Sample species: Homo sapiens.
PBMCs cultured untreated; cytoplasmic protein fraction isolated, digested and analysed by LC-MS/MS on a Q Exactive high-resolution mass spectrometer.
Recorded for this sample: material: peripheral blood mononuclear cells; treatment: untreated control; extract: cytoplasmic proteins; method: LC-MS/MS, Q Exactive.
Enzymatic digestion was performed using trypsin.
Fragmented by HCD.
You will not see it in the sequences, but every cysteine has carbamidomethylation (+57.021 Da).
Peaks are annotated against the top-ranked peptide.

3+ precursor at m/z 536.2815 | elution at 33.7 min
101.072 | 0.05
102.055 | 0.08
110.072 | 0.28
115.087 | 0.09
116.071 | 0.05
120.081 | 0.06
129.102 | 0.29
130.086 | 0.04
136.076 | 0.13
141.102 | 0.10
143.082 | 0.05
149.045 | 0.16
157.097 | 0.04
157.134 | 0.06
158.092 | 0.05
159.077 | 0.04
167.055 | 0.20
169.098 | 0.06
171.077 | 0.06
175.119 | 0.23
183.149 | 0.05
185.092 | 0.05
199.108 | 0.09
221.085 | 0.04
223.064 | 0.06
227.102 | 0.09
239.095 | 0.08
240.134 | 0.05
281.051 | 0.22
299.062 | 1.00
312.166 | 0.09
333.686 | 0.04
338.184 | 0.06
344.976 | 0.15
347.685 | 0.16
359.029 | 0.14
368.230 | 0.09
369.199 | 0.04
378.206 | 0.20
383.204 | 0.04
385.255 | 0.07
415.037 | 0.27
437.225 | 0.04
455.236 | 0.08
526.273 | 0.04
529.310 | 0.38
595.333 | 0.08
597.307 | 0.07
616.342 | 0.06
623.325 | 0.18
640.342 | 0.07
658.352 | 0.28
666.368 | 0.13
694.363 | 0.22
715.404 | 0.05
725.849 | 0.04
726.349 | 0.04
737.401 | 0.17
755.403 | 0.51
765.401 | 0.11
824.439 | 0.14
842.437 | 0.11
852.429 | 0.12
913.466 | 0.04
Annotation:
102.055 Imm-E
115.087 AA-CO internal
141.102 PA-CO internal
143.082 AA internal
157.097 PS-CO internal
158.092 y(1)-NH3
159.077 AS internal
169.098 PA internal
175.119 y(1)
185.092 PS internal
199.108 PE-CO internal
227.102 PE internal
240.134 PAA internal
312.166 b(7)^2+
347.685 b(8)^2+
368.230 y(3)-NH3
369.199 y(7)-H2O^2+
378.206 y(7)^2+
383.204 b(9)^2+
385.255 y(3)
437.225 b(5)-H2O
455.236 b(5)
529.310 y(5)
595.333 a(7)
623.325 b(7)
640.342 y(6)-H2O
658.352 y(6)
666.368 a(8)
694.363 b(8)
737.401 a(9)
755.403 y(7)
765.401 b(9)
824.439 a(10)
842.437 y(8)
852.429 b(10)
913.466 y(9)
Proposed sequence: GRGPSPAAASPEGSPLR 0.99
Modified residues: none | Monoisotopic mass: 1605.8223 Da | Cleavages seen: 9 of 16 | Observed mass: 1605.823 Da | Order taken from the database: G1-S5, P6-A7, G13-S14, P15-L16